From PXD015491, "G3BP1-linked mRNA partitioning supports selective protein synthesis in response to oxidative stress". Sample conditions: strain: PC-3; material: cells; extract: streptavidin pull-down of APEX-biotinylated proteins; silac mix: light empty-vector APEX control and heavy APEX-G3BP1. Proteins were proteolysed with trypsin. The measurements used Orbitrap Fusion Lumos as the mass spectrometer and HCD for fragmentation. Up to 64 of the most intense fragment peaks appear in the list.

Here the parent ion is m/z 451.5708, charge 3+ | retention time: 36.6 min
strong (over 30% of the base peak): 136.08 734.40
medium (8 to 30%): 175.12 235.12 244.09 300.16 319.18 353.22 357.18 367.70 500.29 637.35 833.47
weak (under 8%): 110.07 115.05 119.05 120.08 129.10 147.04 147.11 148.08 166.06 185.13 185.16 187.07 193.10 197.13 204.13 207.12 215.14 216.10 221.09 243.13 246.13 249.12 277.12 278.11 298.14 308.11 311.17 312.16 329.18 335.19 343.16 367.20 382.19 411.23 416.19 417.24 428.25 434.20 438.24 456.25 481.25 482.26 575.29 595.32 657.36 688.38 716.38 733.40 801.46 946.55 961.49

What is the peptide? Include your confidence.
1) YGGELVPHFPAR(+10) | almost certain

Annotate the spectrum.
{"y6": 734.40, "imm Y": 136.08, "y6++": 367.70, "internal-GGE": 244.09, "y4": 500.29, "internal-GGEL": 357.18, "y3": 353.22, "y5++": 319.18, "internal-PH": 235.12, "y5": 637.35, "y7": 833.47, "internal-GEL": 300.16, "imm F": 120.08, "b2": 221.09, "y1": 185.13, "a2": 193.10, "internal-GE": 187.07, "internal-EL": 243.13, "y8": 946.55, "y11++": 595.32, "internal-GG": 115.05, "internal-PHF": 382.19, "internal-EL-CO": 215.14, "imm H": 110.07, "y7++": 417.24, "internal-PH-CO": 207.12, "b3": 278.11, "internal-VP": 197.13}

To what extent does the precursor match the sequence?
From the calculated m/z, 451.5710, an error of -0.5 ppm follows.